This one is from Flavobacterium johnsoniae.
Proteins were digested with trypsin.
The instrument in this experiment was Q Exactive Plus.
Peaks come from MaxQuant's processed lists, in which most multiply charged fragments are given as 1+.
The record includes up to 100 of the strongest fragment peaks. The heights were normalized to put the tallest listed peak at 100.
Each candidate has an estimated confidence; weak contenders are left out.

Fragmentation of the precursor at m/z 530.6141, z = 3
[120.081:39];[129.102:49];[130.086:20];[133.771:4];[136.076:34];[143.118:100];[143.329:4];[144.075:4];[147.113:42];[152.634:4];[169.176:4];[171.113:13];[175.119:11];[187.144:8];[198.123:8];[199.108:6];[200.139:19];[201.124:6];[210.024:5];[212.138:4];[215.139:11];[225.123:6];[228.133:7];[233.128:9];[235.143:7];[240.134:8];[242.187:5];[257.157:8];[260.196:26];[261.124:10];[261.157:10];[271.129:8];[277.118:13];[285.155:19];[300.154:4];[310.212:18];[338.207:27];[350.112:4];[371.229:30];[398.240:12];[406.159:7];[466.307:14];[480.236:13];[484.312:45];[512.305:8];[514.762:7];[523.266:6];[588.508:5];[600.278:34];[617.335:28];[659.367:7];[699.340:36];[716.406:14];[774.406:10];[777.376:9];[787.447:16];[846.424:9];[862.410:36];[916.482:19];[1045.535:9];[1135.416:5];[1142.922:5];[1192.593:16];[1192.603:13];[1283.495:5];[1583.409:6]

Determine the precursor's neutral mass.
1588.820 Da. Working: subtract the proton mass 1.00728 from the m/z, then multiply by 3.

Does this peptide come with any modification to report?
Yes, the peptide has carbamidomethylation on the N-terminus.

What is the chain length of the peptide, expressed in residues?
13 residues in total.

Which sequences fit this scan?
[Carbamidomethyl]-INIFEEAVNNNKK
Match probability: 0.85

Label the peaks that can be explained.
120.081 imm. F; 129.102 y1-H2O; 130.086 y1-NH3; 143.118 a1; 147.113 y1; 171.113 b1; 257.157 a2; 285.155 b2; 300.154 int. EAV; 398.240 b3; 406.159 int. FEE; 523.266 y9++; 617.335 y5; 716.406 y6; 787.447 y7; 916.482 y8; 1045.535 y9; 1192.593 y10

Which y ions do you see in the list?
y1, y5, y6, y7, y8, y9 and y10.